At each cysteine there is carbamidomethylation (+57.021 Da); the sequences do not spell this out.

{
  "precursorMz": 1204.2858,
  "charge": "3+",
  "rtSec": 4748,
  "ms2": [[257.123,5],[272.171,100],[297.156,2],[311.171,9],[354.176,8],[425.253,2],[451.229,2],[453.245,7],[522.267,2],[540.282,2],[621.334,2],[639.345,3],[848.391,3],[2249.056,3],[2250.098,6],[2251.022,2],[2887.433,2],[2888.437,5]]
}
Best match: AGGAPVPAGATAAVPVAGVAASADDAVAPVTETGRPTDPR
P(correct): 60%
Could also be: none of these - 40%
Measured neutral mass: 3609.836 Da
Marked peaks: b4+ (257.123) | y2+ (272.171) | PAGA internal (297.156) | b5+ (354.176) | a6+ (425.253) | b6+ (453.245) | b8+ (621.334)

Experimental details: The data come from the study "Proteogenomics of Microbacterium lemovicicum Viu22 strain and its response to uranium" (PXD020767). Biological source: Microbacterium sp. LEw-1055. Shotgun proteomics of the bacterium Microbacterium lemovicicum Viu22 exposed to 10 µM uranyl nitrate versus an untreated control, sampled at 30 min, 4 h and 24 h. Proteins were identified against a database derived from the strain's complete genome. Conditions of this sample: strain: Viu22. Proteins were cut into peptides with trypsin. Source instrument: Q Exactive HF.